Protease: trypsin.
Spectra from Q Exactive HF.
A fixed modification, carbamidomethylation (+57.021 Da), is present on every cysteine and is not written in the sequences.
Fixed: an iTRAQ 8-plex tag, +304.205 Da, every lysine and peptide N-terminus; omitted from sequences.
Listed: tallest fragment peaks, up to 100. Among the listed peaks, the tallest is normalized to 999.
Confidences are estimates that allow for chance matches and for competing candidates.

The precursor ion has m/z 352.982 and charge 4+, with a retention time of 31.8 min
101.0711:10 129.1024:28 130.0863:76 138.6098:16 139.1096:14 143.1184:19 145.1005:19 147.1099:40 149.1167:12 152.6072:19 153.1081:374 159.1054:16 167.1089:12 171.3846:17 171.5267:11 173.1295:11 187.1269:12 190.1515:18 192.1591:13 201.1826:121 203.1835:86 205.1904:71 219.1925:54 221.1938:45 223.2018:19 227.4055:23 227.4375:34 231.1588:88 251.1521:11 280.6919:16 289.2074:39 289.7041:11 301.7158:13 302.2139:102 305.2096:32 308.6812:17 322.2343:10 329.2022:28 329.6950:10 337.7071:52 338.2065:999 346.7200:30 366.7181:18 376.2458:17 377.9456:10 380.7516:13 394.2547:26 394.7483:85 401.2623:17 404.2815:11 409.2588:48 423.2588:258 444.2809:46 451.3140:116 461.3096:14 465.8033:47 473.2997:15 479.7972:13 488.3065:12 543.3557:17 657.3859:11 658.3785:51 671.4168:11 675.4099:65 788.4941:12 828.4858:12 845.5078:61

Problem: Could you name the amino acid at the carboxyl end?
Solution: It is lysine (K).

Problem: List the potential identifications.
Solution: RVDIGLK
ID confidence: confident

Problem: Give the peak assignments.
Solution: 231.1588 -> b1++; 280.6919 -> b2++; 305.2096 -> whole tag; 329.2022 -> b3-H2O++; 329.6950 -> b3-NH3++; 338.2065 -> b3++; 394.7483 -> b4++; 423.2588 -> b5++; 451.3140 -> y1+; 461.3096 -> b1+; 465.8033 -> y6-H2O++; 479.7972 -> b6++; 543.3557 -> b2-NH3+; 657.3859 -> b3-H2O+; 658.3785 -> b3-NH3+; 675.4099 -> b3+; 788.4941 -> b4+; 828.4858 -> b5-NH3+; 845.5078 -> b5+

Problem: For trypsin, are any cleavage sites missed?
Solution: Missed cleavage count: 1; located after R1.

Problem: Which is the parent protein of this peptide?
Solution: TBC1 domain family member 9B (TBC1D9B, A0A452DZ73), residues 1226 to 1232 (other genes whose proteins hold it: 1).